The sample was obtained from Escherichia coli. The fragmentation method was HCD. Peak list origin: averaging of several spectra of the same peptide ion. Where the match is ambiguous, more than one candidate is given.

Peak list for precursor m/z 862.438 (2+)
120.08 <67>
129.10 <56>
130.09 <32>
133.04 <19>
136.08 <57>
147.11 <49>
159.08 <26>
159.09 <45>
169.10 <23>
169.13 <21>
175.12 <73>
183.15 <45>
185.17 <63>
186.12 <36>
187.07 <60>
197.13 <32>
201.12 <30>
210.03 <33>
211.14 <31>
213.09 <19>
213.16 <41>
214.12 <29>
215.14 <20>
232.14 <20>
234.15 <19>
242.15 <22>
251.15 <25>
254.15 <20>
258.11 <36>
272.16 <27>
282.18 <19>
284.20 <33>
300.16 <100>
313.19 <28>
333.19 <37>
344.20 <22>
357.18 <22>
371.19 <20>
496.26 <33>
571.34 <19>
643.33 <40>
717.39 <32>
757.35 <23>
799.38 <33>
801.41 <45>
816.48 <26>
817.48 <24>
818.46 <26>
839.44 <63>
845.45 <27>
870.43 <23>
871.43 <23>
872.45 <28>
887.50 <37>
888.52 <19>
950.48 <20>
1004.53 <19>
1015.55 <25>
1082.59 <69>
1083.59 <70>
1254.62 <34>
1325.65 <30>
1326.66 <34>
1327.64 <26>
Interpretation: GEIVAGTEQPVFYWK
Match probability: 99%
Other contenders: -
Formula: C82H118N18O23
Theoretical neutral mass: 1722.8617 Da
Explained intensity: 40%
Bonds covered: 9 of 14
Species: Escherichia coli
Residues the ladder does not order: G1-E2, G6-Q9, P10-V11
Peak assignments:
- 300.16: b3
- 120.08: imm. F
- 839.44: y6
- 187.07: b2
- 136.08: imm. Y
- 129.10: y1-H2O
- 147.11: y1
- 159.09: imm. W
- 643.33: y4
- 333.19: y2
- 1254.62: y10
- 1326.66: y11 iso1
- 284.20: internal-IVA
- 496.26: y3
- 130.09: y1-NH3
- 1325.65: y11
- 272.16: a3
- 1327.64: y11 iso2
- 159.08: a2
- 344.20: internal-PVF
- 950.48: y7-NH3